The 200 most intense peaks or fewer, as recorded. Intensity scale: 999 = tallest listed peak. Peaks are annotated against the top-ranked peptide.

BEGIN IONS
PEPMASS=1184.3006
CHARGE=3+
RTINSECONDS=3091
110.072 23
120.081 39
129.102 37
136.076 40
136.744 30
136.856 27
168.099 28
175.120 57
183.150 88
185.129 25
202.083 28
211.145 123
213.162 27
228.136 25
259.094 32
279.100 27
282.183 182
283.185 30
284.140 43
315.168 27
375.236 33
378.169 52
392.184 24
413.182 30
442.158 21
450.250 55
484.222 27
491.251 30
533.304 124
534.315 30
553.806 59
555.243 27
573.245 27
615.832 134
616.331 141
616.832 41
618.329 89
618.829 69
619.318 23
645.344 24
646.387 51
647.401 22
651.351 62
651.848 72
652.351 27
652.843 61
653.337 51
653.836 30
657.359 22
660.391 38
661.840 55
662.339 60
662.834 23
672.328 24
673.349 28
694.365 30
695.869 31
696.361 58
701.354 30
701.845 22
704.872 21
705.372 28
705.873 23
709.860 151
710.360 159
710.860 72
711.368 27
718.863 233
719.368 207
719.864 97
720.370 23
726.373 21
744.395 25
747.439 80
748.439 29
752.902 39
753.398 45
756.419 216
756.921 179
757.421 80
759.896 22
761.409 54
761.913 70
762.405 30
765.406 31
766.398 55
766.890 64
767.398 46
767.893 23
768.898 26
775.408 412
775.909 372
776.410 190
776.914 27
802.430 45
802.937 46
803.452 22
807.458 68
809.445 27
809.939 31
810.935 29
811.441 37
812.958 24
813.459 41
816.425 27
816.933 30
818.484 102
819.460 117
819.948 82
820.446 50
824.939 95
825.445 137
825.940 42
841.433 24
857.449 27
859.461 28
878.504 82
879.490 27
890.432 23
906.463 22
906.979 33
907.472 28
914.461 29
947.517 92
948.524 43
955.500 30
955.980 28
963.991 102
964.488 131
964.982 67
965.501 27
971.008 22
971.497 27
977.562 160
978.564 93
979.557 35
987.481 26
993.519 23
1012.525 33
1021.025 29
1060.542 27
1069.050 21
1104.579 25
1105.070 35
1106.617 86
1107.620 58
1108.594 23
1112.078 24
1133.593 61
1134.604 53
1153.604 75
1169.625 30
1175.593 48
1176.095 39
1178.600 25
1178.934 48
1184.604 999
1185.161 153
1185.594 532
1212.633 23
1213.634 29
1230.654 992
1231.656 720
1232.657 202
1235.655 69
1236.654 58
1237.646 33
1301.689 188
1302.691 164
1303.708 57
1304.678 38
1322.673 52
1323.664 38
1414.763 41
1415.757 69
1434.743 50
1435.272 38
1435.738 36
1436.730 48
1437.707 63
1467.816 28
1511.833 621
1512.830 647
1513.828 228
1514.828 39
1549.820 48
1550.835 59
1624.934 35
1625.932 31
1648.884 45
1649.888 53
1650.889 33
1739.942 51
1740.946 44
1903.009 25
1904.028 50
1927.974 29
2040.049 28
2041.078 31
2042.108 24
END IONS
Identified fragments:
- y1 +R, 175.120
- y3 +TV, 375.236
- y5 +GT, 533.304
- y6 +L, 646.387
- y7 +T, 747.439
- y8 +A, 818.484
- y9 +E, 947.517
- y10 +W, 1133.593
- y11 +P, 1230.654
- y11++, 615.832
- y12 +A, 1301.689
- y12++, 651.351
- y13 +L, 1414.763
- y14 +P, 1511.833
- y14++, 756.419
- y15 +L, 1624.934
- y15++, 812.958
- y16 +D, 1739.942
- y17 +Y, 1903.009
- b2 +LA, 185.129
- b4 +QH, 450.250
- b6 +PL, 660.391
- b7 +F, 807.458
- b8 +A, 878.504
- b9 +V, 977.562
- b10 +E, 1106.617
- b10++, 553.806
- b11 +E, 1235.655
- b11++, 618.329
- b12 +S, 1322.673
- b12++, 661.840
- b13 +N, 1436.730
- b13++, 718.863
- b14 +L, 1549.820
- b14++, 775.408
- b15 +V, 1648.884
- b15++, 824.939
- b16++ +Y, 906.463
- b17++ +D, 963.991
- b18 +L, 2040.049
- b19++ +P, 1069.050
- y11-H2O, 1212.633
- y11-NH3, 1213.634
- y26-NH3++, 1437.707
- b12-H2O, 1304.678
- b12-H2O++, 652.843
- b13-H2O++, 709.860
- b13-NH3++, 710.360
- b14-H2O++, 766.398
- b14-NH3++, 766.890
- b15-NH3++, 816.425
- b19-NH3++, 1060.542
- parent-NH3+++, 1178.600
- internal PL-CO, 183.150
- internal SN, 202.083
- internal PL, 211.145
- internal LV, 213.162
- internal NL, 228.136
- internal EE, 259.094
- internal YD, 279.100
- internal PLA, 282.183
- internal PW, 284.140
- internal SNL, 315.168
- internal VYD, 378.169
- internal YDL, 392.184
- internal PWE, 413.182
- internal APWE, 484.222
- internal LVYD, 491.251
- immonium H, 110.072
- immonium F, 120.081
- immonium Y, 136.076
- internal PLA M+1, 283.185
- y11++ M+1, 616.331
- y11++ M+2, 616.832
- b11++ M+1, 618.829
- y12++ M+1, 651.848
- y12++ M+2, 652.351
- b12++ M+1, 662.339
- b13-NH3++ M+1, 710.860
- b13-NH3++ M+2, 711.368
- b13++ M+1, 719.368
- b13++ M+2, 719.864
- b13++ M+3, 720.370
- y7 M+1, 748.439
- y14++ M+1, 756.921
- y14++ M+2, 757.421
- b14-NH3++ M+1, 767.398
- b14-NH3++ M+2, 767.893
- b14++ M+1, 775.909
- b14++ M+2, 776.410
- b14++ M+3, 776.914
- y15++ M+1, 813.459
- b15-NH3++ M+1, 816.933
- b15++ M+1, 825.445
- b15++ M+2, 825.940
- y9 M+1, 948.524
- b17++ M+1, 964.488
- b17++ M+2, 964.982
- b9 M+1, 978.564
- b10 M+1, 1107.620
- y10 M+1, 1134.604
- parent-NH3+++ M+1, 1178.934
- y11 M+1, 1231.656
- y11 M+2, 1232.657
- b11 M+1, 1236.654
- y12 M+1, 1302.691
- y13 M+1, 1415.757
- y14 M+1, 1512.830
- y14 M+2, 1513.828
- y14 M+3, 1514.828
- b14 M+1, 1550.835
- y15 M+1, 1625.932
- b15 M+1, 1649.888
- b15 M+2, 1650.889
- y16 M+1, 1740.946
- y17 M+1, 1904.028
Top hit: LAQHPLFAVEESNLVYDLPLAPWEATLGTTVR
P(correct): 99%
Also possible: -
Mods: none
Theoretical neutral mass: 3549.8508 Da
Precursor error: +8.2 ppm
Bonds covered: 26 of 31
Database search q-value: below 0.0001
Residues the ladder does not order: L1-A2, Q3-H4, P5-L6, G28-T29, T30-V31

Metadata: Organisms in this study: Nitratidesulfovibrio vulgaris str. Hildenborough and Methanococcus maripaludis S2. Conditions of this sample: material: whole cells; medium: CCMA medium, anaerobic, 37 °C; time: stationary phase. The proteins had been digested by trypsin. Recorded with HCD fragmentation (instrument: Orbitrap Exploris 480).